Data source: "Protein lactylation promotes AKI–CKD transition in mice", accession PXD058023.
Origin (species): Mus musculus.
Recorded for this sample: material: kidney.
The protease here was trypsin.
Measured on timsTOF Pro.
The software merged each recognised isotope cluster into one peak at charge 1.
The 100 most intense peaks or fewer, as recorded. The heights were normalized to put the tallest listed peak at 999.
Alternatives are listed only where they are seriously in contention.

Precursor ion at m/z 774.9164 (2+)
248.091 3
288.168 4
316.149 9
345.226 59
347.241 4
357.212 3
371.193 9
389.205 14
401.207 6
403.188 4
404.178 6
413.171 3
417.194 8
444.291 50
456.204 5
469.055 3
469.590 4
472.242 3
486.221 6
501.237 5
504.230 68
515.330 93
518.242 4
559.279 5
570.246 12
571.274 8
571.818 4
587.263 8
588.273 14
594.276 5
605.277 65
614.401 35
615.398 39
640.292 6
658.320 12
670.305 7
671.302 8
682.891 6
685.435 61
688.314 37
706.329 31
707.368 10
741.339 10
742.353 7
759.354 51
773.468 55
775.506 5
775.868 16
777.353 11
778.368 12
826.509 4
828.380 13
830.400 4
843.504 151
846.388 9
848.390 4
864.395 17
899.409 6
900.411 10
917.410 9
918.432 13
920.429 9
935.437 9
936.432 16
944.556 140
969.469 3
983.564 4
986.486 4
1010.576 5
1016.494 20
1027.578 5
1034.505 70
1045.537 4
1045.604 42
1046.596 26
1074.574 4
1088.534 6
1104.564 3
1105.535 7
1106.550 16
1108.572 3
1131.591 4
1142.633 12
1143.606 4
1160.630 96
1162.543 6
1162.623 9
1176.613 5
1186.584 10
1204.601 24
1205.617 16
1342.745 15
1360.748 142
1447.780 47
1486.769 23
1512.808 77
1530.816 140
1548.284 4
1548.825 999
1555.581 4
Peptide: TSK(lac)DTTASAVAVGLR
Posterior probability: 75%
Other contenders: something else [25%]
What each peak is: 316.149 [int K(lac)D], 345.226 [y3], 371.193 [b3-H2O], 389.205 [b3], 444.291 [y4], 486.221 [b4-H2O], 504.230 [b4], 515.330 [y5], 571.818 [y12-H2O++], 587.263 [b5-H2O], 605.277 [b5], 614.401 [y6], 685.435 [y7], 688.314 [b6-H2O], 706.329 [b6], 759.354 [b7-H2O], 777.353 [b7], 843.504 [y9], 846.388 [b8-H2O], 864.395 [b8], 935.437 [b9], 944.556 [y10], 1016.494 [b10-H2O], 1027.578 [y11-H2O], 1034.505 [b10], 1045.604 [y11], 1105.535 [b11], 1142.633 [y12-H2O], 1143.606 [y12-NH3], 1160.630 [y12], 1176.613 [a12], 1186.584 [b12-H2O], 1204.601 [b12], 1342.745 [y13-H2O], 1360.748 [y13], 1447.780 [y14], 1548.825 [p]